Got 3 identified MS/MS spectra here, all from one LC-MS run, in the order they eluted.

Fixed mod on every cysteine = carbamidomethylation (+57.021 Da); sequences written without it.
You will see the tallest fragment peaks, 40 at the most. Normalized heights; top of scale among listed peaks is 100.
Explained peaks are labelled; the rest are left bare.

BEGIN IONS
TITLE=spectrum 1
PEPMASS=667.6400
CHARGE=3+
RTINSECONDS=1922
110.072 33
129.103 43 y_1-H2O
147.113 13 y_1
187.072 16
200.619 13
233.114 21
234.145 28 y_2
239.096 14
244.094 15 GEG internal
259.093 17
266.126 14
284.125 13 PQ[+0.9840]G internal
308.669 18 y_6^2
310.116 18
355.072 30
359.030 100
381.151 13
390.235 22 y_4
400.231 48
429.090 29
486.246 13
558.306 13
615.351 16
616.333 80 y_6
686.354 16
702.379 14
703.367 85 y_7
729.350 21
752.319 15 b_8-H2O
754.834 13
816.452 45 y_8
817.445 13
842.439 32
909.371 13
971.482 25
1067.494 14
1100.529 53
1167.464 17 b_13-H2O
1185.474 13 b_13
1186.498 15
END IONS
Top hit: QPSSPSGEGDGGELSPQ[+0.9840]GVSK (confidence 0.90)
PTMs: deamidation on Q17
Formula: C81H129N23O36
Precursor mass error: +0.6 ppm
Protein's organism: Homo sapiens

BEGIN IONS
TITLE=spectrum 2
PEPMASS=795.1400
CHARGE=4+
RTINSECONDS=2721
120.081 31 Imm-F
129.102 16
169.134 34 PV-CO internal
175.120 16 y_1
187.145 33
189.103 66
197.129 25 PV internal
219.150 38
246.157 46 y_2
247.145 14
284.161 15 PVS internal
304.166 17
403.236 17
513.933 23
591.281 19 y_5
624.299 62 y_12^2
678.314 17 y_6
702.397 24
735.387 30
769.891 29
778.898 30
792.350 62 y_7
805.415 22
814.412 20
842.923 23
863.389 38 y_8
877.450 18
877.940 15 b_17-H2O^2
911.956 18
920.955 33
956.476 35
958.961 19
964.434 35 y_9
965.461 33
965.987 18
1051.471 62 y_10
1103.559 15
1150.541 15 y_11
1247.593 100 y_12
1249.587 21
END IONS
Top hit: [+42.0106]-FVGVIPQYHSSVNSAGSSAPVSTANSTEDAR (confidence 0.90)
PTMs: acetylation on the N-terminus
Formula: C135H209N39O50
Precursor mass error: +9.4 ppm
Protein's organism: Homo sapiens

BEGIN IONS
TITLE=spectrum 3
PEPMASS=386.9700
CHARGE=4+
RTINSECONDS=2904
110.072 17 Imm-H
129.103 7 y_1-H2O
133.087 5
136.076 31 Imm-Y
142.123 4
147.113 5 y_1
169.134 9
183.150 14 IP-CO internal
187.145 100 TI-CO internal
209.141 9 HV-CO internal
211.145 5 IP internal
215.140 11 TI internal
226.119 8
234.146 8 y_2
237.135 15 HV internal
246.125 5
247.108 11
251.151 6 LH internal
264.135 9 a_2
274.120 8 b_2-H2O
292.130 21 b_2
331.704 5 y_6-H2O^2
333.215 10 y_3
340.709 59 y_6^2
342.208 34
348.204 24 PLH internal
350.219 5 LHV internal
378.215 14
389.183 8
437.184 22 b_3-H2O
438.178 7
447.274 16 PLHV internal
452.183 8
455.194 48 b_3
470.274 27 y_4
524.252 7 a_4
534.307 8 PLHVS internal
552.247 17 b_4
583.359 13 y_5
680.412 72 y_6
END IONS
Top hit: QYYPVTIPLHVSK (confidence 0.99)
PTMs: none
Formula: C74H113N17O19
Precursor mass error: +7.1 ppm
Protein's organism: Homo sapiens

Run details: Organism of origin: Homo sapiens. The sample was digested using trypsin. Fragment ions were generated by HCD.